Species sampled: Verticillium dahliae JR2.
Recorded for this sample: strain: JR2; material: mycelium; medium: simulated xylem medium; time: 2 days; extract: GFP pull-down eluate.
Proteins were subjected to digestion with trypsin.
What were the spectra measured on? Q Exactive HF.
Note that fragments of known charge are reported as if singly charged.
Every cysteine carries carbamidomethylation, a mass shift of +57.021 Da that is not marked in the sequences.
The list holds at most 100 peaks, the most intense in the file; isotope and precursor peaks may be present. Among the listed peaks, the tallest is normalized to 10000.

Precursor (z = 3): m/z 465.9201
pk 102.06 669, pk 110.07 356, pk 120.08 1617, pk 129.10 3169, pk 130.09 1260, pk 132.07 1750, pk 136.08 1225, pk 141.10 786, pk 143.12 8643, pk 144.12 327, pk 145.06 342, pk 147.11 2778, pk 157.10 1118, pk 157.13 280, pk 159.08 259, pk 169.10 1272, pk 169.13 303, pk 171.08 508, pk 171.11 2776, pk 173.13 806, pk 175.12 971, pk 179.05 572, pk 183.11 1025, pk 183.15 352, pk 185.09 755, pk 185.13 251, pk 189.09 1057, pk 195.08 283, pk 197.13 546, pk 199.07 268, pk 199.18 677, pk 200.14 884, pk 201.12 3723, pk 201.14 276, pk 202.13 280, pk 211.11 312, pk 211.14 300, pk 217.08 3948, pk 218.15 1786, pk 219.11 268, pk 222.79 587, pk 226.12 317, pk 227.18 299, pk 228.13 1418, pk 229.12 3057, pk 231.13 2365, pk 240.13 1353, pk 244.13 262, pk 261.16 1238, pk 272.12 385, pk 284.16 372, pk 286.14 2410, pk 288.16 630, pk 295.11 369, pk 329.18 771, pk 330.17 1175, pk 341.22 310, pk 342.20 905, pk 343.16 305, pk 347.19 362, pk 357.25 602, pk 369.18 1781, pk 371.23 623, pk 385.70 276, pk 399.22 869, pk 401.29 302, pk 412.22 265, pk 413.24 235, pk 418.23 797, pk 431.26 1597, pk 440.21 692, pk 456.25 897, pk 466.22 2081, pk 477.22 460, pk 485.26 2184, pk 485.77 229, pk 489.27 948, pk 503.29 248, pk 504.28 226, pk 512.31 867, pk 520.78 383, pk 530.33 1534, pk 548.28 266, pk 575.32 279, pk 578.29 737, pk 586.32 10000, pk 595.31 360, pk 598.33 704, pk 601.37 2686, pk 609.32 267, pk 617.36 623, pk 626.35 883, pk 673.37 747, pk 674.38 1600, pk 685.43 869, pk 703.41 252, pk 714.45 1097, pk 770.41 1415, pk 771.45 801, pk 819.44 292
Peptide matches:
#1 AVDLLNPSPAAEAK | firm
PTMs: none
Chemical formula: C61H102N16O21
Share of listed intensity explained: 50%
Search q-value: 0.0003
Source protein: 40S ribosomal protein S27 (BJF96_g3731, A0A2J8CTE9)
Taxon: Verticillium dahliae
Observed mass: 1394.738 Da
Order not fixed by the main ion series: A1-V2, P7-S8
What each peak is: 147.11 = y(1) +K | 218.15 = y(2) +A | 347.19 = y(3) +E | 418.23 = y(4) +A | 489.27 = y(5) +A | 586.32 = y(6) +P | 770.41 = y(8) +PS | 385.70 = y(8)^2+ | 171.11 = b(2) +AV | 286.14 = b(3) +D | 399.22 = b(4) +L | 512.31 = b(5) +L | 626.35 = b(6) +N | 129.10 = y(1)-H2O | 130.09 = y(1)-NH3 | 200.14 = y(2)-H2O | 201.12 = y(2)-NH3 | 329.18 = y(3)-H2O | 330.17 = y(3)-NH3 | 609.32 = b(6)-NH3 | 143.12 = a(2) | 371.23 = a(4) | 240.13 = int. PAA | 272.12 = int. AAE | 341.22 = int. LLN | 342.20 = int. DLL | 369.18 = int. PAAE | 412.22 = int. LNPS | 440.21 = int. PAAEA | 456.25 = int. DLLN | 102.06 = E immonium | 144.12 = a(2) isotope | 201.14 = y(2)-H2O isotope | 202.13 = y(2)-NH3 isotope